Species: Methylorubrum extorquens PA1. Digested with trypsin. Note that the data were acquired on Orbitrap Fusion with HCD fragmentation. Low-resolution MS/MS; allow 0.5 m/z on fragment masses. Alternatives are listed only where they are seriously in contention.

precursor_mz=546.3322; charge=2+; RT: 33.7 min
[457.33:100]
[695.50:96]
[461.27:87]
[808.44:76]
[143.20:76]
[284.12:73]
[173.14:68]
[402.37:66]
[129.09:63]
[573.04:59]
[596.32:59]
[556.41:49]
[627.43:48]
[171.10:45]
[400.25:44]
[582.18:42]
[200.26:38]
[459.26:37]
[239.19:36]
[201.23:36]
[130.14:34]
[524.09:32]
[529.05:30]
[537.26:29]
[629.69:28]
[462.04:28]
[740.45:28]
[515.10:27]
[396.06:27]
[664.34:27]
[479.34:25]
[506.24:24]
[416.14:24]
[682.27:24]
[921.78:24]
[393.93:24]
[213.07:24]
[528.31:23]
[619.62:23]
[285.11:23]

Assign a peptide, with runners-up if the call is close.
GLLIVHTGPGK [almost certain]

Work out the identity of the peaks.
y5 = 459.26 | y6 = 596.32 | y7 = 695.50 | y8 = 808.44 | y9²⁺ = 461.27 | b2 = 171.10 | b3 = 284.12 | y1-H2O = 129.09 | a2 = 143.20 | precursor-H2O²⁺ = 537.26